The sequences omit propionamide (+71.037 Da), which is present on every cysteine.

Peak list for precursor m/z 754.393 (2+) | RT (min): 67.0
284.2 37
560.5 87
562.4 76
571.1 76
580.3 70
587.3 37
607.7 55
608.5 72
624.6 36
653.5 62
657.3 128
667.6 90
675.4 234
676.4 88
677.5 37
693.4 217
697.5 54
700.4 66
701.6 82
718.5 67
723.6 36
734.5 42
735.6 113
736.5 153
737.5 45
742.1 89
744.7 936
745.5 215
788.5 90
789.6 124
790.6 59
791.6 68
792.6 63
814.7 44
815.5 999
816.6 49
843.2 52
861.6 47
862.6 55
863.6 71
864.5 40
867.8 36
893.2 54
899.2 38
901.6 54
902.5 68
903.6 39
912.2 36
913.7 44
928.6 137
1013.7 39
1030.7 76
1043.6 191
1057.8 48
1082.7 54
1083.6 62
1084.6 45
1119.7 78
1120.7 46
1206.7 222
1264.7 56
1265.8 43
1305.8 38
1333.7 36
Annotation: {"718.5": "y6", "815.5": "y7 +P", "928.6": "y8 +I", "1043.6": "y9 +D", "1206.7": "y10 +Y", "653.5": "y11 2+ +V", "580.3": "b5", "693.4": "b6 +I", "861.6": "b8 +PA", "1333.7": "b12", "700.4": "y6-H2O", "284.2": "b3-H2O", "562.4": "b5-H2O", "675.4": "b6-H2O", "676.4": "b6-H2O isotope", "816.6": "y7 isotope"}
Best hit: TTVYDIPADMLIR 0.99
Theoretical neutral mass: 1506.7752 Da; Matched intensity: 39%; Bond coverage: 8 of 12; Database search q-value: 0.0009; Neutral mass: 1506.771 Da; Order taken from the database: D9-I12

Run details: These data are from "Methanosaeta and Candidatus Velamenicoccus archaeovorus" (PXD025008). Sample details: run type: fraction series; organism: Methanosaeta and Candidatus Velamenicoccus archaeovorus (enrichment culture); material: cells; medium: methanogenic medium with limonene as carbon source; fraction: gel slice 10. The proteins underwent trypsin digestion. MS instrument: LTQ Orbitrap Velos | fragmentation: CID. Fragment tolerance: 0.5 m/z.